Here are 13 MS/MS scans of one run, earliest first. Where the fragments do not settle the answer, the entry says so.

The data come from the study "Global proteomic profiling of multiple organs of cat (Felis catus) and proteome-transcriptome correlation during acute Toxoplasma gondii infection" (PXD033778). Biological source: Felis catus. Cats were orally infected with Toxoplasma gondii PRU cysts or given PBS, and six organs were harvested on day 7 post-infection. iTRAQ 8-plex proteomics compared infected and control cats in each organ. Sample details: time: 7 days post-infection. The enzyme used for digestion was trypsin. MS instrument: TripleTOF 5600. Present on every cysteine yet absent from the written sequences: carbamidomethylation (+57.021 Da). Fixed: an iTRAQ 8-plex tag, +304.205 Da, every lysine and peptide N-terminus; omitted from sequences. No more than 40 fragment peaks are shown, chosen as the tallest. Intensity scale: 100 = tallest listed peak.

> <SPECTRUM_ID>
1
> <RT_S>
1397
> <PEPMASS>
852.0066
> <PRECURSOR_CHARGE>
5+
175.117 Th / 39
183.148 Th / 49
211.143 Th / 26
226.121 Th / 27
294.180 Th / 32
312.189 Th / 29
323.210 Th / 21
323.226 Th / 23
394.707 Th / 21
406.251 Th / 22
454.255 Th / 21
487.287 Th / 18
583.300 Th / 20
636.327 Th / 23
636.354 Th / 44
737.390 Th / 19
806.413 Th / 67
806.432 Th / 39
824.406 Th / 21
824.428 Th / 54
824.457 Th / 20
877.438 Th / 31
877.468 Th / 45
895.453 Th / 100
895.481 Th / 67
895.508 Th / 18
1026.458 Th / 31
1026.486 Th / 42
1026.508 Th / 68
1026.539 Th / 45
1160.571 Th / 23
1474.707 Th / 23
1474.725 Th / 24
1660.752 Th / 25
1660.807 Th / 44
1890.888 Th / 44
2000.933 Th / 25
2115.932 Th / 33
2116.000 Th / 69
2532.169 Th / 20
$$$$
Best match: none found

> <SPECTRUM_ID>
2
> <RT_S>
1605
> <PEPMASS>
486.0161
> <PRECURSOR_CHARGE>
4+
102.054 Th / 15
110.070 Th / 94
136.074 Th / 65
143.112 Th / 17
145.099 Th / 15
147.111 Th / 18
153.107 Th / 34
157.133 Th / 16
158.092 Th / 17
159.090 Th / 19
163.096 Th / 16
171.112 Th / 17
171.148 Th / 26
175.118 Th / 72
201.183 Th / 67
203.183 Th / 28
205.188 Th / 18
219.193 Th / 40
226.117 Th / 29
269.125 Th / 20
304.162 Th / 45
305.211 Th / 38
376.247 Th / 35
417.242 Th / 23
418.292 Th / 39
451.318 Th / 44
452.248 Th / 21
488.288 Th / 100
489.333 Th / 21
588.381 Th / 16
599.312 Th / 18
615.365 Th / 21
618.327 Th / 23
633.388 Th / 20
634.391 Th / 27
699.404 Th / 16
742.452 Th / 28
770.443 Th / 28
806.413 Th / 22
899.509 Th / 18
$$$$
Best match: none found

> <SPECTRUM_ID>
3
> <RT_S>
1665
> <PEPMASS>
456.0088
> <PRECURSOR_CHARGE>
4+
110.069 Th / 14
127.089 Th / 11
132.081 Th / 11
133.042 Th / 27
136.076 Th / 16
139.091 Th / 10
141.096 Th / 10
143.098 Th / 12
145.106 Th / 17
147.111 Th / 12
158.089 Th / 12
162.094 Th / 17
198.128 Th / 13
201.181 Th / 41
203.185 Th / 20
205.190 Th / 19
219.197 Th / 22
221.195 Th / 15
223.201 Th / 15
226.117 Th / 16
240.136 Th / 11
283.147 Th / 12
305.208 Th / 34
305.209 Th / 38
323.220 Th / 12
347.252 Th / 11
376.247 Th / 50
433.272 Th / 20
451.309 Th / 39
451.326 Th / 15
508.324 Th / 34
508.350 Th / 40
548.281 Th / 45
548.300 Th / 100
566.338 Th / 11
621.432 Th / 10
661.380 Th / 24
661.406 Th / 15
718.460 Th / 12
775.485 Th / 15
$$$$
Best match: AGDLCPQGPLGK, 85%
Identified fragments: {"Imm-C(cam)": 133.042, "b1": 376.247, "b2": 433.272, "y1": 451.326, "b3": 548.300, "y3": 621.432, "b4": 661.380, "y5": 775.485}

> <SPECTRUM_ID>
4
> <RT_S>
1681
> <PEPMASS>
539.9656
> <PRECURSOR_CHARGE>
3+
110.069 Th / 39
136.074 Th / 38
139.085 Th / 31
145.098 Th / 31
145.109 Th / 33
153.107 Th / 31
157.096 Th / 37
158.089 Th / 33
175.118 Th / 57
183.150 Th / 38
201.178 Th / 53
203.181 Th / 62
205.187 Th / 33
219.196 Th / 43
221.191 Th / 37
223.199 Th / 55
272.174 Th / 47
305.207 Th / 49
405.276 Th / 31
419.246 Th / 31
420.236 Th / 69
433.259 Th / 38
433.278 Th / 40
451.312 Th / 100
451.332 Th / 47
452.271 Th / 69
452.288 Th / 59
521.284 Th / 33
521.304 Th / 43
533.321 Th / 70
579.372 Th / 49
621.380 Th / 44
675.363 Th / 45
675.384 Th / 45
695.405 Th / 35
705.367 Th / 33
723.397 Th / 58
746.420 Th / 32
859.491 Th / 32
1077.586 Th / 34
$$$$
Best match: unassigned

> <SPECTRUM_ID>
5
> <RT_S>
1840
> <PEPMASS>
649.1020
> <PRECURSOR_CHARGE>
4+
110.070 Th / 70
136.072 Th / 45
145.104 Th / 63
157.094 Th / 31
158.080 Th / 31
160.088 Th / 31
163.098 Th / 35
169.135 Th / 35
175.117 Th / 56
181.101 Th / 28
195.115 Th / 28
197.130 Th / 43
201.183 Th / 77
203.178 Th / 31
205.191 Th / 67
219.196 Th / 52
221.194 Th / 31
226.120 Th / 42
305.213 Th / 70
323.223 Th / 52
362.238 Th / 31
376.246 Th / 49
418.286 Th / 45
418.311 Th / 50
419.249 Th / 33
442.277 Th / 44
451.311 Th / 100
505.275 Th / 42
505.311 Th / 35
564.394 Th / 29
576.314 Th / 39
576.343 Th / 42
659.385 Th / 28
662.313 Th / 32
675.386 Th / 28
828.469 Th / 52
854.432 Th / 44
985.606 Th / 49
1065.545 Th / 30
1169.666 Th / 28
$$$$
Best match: not identified

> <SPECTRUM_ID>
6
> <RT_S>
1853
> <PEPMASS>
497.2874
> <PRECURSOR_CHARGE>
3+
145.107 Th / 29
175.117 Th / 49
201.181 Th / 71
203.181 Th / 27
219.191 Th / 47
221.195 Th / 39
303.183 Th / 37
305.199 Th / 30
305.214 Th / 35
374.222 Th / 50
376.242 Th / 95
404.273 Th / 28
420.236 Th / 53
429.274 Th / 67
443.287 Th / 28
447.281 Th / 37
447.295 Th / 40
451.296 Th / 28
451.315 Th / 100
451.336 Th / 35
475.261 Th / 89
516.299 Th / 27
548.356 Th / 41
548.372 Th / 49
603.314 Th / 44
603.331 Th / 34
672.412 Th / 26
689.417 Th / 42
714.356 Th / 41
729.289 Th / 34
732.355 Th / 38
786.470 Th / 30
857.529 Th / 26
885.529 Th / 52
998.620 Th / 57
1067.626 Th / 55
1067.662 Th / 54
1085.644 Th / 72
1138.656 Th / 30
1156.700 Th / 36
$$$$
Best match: none found

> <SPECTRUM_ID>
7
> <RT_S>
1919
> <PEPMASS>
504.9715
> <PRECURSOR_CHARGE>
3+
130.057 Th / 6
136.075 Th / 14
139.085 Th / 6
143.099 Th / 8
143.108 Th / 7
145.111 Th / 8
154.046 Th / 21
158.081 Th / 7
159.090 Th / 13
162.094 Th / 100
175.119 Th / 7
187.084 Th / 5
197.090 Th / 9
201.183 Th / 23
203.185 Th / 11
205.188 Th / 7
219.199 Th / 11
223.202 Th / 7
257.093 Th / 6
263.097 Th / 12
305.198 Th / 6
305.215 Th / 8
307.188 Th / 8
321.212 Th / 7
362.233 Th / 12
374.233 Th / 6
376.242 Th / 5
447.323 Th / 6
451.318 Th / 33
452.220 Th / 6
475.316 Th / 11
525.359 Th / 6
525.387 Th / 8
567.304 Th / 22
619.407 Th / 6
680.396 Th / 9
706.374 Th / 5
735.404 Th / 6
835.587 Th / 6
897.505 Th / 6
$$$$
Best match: DFRPLEK, 25%
Identified fragments: {"tag ion": 305.215, "y1": 451.318, "b2": 567.304, "b3-17": 706.374}

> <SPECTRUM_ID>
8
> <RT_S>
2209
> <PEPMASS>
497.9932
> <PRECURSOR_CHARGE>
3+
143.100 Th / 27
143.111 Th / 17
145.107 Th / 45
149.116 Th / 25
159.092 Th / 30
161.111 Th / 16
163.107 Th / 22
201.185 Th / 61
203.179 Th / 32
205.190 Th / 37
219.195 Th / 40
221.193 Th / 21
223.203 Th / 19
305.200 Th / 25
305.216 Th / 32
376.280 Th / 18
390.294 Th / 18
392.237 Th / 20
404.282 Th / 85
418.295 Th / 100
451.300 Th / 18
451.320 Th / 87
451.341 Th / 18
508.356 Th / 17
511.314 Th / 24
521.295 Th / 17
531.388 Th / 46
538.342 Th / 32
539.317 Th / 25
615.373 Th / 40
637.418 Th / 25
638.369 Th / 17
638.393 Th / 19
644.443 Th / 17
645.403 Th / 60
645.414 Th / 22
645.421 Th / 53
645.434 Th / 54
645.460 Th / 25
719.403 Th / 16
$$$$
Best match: LLNPLVSK, 40% / ILNPLVSK, 40%
The sequence fits with Ile and with Leu.
Identified fragments (top candidate): {"a1": 390.294, "b1": 418.295, "y1": 451.320, "b2": 531.388, "y2": 538.342, "y3": 637.418, "b3": 645.421}

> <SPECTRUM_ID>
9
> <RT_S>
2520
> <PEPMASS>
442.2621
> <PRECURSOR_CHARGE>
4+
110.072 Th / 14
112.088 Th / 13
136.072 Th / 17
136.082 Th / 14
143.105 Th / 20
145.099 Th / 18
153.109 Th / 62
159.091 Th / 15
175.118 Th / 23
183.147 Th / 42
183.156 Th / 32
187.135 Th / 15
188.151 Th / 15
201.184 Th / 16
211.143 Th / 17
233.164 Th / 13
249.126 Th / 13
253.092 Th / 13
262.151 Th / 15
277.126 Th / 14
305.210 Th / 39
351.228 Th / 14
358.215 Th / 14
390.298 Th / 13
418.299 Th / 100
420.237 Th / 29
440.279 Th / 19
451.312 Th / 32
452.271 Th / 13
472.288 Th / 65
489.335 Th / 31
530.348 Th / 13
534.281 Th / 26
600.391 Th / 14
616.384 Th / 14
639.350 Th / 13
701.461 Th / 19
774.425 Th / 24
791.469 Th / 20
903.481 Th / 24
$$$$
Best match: LAPLFEYRPISR, 85%
Identified fragments: {"Imm-R-17": 112.088, "y1": 175.118, "y2": 262.151, "tag ion": 305.210, "y3-17": 358.215, "a1": 390.298, "b1": 418.299, "y4": 472.288, "b2": 489.335, "y8^2": 534.281, "y10^2": 639.350, "y6-17": 774.425, "y7-17": 903.481}

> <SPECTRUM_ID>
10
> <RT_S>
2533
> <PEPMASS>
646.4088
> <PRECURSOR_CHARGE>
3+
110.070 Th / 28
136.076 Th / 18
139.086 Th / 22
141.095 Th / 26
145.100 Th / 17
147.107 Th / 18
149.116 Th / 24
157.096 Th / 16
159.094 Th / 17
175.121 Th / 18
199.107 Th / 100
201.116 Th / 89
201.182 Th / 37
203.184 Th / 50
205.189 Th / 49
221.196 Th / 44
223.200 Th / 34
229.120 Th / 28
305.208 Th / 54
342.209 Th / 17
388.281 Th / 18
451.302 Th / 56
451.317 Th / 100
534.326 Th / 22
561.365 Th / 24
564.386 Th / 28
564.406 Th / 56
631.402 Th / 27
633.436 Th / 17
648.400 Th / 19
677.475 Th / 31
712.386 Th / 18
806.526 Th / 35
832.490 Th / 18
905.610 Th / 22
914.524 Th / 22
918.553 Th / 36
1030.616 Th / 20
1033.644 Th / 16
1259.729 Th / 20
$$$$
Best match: no confident match

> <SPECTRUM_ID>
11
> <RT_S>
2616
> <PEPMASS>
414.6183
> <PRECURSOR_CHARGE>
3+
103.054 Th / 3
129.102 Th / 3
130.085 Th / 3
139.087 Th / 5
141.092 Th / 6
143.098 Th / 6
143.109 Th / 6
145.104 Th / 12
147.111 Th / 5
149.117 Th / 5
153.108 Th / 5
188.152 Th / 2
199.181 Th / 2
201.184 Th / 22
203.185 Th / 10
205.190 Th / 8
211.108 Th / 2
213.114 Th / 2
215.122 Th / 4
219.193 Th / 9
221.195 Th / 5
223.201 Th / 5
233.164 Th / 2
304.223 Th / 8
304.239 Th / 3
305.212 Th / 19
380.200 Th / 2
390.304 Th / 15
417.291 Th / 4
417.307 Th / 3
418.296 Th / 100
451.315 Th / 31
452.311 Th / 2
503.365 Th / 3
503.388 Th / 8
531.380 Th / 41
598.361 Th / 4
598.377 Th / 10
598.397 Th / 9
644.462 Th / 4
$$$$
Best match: not identified

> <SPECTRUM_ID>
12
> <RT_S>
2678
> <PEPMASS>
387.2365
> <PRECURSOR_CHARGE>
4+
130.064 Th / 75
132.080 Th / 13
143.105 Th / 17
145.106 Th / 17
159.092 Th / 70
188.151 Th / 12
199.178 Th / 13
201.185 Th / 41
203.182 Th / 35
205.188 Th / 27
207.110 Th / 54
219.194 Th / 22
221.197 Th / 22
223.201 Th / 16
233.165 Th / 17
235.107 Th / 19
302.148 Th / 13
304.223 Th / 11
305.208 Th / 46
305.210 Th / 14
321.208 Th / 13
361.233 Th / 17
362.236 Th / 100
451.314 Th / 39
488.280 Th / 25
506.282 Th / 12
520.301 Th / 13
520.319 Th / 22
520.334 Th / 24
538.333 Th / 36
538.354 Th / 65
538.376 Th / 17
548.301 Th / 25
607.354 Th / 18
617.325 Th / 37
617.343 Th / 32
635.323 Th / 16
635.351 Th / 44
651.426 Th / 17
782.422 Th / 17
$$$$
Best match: GWSFLLSK, 99%
Identified fragments: {"Imm-W": 159.092, "b1": 362.236, "y1": 451.314, "a2": 520.319, "y2-18": 520.334, "y2": 538.354, "a3": 607.354, "b3-18": 617.343, "b3": 635.351, "y3": 651.426, "b4": 782.422}

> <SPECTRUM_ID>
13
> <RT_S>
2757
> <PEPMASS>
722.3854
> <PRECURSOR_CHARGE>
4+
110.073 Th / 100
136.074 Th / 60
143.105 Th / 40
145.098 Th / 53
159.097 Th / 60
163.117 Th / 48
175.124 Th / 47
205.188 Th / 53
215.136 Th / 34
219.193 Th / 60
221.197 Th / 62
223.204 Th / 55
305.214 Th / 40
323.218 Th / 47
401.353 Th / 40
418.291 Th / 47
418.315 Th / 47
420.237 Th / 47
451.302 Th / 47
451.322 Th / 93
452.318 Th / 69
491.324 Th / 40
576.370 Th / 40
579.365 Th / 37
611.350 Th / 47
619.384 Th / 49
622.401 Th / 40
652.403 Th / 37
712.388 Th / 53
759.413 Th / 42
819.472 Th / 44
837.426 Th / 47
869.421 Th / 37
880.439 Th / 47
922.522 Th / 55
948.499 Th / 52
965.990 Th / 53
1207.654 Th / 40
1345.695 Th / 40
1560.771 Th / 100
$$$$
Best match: TEDMVSQLHTNLLGSMLTCK, 80%
Identified fragments: {"Imm-H": 110.073, "tag ion": 305.214, "y1": 451.322, "y2": 611.350, "y3": 712.388, "b12^2": 837.426, "b5": 880.439, "b15^2": 965.990, "b9": 1345.695, "b11": 1560.771}